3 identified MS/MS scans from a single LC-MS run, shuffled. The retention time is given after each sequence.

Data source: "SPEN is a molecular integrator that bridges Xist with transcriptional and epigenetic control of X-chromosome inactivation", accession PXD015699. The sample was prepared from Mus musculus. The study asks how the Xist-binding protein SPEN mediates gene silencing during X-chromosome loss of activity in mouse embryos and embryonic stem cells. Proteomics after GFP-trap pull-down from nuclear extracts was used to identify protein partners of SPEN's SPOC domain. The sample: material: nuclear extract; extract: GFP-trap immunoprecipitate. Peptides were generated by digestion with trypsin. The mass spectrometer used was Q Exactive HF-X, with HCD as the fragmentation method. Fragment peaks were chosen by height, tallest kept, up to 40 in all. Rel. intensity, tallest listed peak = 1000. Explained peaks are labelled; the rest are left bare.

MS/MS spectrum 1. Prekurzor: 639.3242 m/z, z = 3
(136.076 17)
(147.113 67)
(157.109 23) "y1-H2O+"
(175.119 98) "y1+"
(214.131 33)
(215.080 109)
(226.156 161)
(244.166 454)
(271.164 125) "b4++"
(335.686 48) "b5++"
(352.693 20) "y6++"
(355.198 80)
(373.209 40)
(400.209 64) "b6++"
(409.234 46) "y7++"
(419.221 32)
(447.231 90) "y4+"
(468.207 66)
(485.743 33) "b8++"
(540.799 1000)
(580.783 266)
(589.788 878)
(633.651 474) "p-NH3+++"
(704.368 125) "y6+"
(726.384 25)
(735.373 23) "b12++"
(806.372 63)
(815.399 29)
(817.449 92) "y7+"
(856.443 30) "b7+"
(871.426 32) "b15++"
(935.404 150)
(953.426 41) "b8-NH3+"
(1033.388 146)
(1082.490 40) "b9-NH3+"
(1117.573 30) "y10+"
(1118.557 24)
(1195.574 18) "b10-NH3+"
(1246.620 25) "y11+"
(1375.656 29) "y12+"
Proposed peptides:
1. IRRDEEGNEIKESNAR: 99%
Recorded at 20.5 min

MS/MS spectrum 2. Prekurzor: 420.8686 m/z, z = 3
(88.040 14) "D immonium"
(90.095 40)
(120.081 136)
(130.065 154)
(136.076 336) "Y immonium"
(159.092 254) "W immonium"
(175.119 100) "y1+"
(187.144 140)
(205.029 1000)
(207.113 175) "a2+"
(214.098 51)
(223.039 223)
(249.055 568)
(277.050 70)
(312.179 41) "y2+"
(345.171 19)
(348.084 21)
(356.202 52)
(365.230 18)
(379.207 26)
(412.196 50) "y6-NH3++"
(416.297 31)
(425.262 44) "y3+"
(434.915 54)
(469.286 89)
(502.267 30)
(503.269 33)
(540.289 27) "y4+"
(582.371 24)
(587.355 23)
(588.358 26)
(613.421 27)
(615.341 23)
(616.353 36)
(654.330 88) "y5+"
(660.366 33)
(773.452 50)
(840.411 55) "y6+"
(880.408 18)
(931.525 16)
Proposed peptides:
1. AYWWNDLHR: 99%
Recorded at 56.0 min

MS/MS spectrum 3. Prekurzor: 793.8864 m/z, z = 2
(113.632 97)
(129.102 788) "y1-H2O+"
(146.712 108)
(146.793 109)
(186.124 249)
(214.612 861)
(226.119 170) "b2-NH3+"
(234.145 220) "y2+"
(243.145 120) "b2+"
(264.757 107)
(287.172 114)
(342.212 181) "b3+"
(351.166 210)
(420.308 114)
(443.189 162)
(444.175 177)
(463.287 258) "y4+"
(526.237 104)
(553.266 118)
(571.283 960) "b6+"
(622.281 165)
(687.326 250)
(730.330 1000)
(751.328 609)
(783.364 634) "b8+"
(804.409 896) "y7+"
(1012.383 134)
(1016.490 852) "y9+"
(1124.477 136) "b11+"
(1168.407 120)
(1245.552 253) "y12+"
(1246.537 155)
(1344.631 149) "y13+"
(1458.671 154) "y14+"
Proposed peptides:
1. KNVGGDPDPEDTKSK: 99%
Recorded at 18.2 min